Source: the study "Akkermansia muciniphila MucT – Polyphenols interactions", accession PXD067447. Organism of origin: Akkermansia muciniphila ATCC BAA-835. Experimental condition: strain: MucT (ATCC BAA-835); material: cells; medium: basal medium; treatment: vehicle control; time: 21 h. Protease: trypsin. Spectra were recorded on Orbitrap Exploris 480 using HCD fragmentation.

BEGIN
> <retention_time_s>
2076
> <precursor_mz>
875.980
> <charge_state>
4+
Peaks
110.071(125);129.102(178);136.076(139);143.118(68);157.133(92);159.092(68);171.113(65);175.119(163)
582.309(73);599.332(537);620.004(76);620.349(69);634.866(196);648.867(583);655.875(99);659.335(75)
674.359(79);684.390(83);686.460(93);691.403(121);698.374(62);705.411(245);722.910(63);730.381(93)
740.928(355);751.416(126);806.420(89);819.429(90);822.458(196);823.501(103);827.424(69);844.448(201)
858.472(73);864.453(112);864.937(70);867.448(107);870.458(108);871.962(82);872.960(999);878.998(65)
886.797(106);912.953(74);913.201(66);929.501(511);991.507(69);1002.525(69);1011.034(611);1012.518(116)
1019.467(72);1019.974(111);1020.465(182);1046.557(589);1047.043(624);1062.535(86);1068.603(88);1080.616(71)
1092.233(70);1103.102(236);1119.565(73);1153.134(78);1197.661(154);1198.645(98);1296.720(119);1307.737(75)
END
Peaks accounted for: 872.96 [y16^2] | 1011.03 [y18^2] | 1046.56 [y19^2] | 648.87 [b12^2] | 599.33 [b11^2] | 929.50 [y17^2] | 740.93 [b14^2] | 705.41 [b13^2] | 1103.10 [y20^2] | 844.45 [y15^2] | 822.46 [b15^2] | 175.12 [y1] | 1197.66 [b11] | 136.08 [immonium Y] | 751.42 [y13^2] | 110.07 [immonium H] | 1296.72 [b12] | 864.45 [y16-17^2] | 686.46 [y6] | 674.36 [y18^3] | 620.00 [y17^3] | 1307.74 [y11] | 582.31 [y16^3] | 1080.62 [y9] | 1002.53 [y18-17^2] | 143.12 [a2] | 879.00 [b16^2] | 171.11 [b2] | 722.91 [y12^2]
Best candidate: VAKVRLTNGEEVIAYIGGEGHNLQEHSIVLVR
Confidence: 0.99
Mods: none; Molecular formula: C154H254N46O47; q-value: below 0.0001; Protein: Small ribosomal subunit protein uS12 (rpsL, B2UMU4); Order not fixed by the main ion series: V1-A2, K3-E11, G18-E19, N22-L23, Q24-H26, S27-V31